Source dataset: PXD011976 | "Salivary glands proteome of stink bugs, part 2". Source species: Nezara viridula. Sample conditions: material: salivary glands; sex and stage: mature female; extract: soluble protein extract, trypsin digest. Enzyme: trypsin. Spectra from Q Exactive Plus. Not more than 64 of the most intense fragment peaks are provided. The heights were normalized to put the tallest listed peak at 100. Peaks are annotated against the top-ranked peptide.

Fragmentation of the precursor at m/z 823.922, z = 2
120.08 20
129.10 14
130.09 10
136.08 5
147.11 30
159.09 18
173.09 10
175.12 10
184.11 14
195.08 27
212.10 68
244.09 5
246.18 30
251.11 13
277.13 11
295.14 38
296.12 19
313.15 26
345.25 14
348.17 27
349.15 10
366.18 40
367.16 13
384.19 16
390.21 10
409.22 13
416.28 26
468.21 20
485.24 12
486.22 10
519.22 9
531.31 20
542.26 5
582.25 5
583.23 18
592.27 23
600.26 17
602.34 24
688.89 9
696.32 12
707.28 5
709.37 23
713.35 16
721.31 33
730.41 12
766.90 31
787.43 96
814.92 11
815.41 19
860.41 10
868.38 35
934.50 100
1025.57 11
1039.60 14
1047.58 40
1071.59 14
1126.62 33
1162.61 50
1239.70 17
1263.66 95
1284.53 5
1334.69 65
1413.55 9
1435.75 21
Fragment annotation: [(147.11, "y1+"), (246.18, "y2+"), (345.25, "y3+"), (416.28, "y4+"), (531.31, "y5+"), (602.34, "y6+"), (730.41, "y7+"), (787.43, "y8+"), (934.50, "y9+"), (1047.58, "y10+"), (1162.61, "y11+"), (1263.66, "y12+"), (1334.69, "y13+"), (1435.75, "y14+"), (766.90, "y15++"), (212.10, "b2+"), (313.15, "b3+"), (384.19, "b4+"), (485.24, "b5+"), (600.26, "b6+"), (713.35, "b7+"), (860.41, "b8+"), (129.10, "y1-H2O+"), (130.09, "y1-NH3+"), (709.37, "y14-H2O++"), (195.08, "b2-NH3+"), (295.14, "b3-H2O+"), (296.12, "b3-NH3+"), (366.18, "b4-H2O+"), (367.16, "b4-NH3+"), (468.21, "b5-NH3+"), (582.25, "b6-H2O+"), (583.23, "b6-NH3+"), (696.32, "b7-NH3+"), (184.11, "a2+"), (814.92, "p-H2O++"), (815.41, "p-NH3++"), (173.09, "internal TA"), (486.22, "internal PTATD"), (120.08, "F immonium")]
Matches:
* NPTATDLFGQADAVVK 99%
PTMs: none
Monoisotopic mass: 1645.8312 Da
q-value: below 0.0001
Species: Nezara viridula
Measured neutral mass: 1645.829 Da
Residues the ladder does not order: none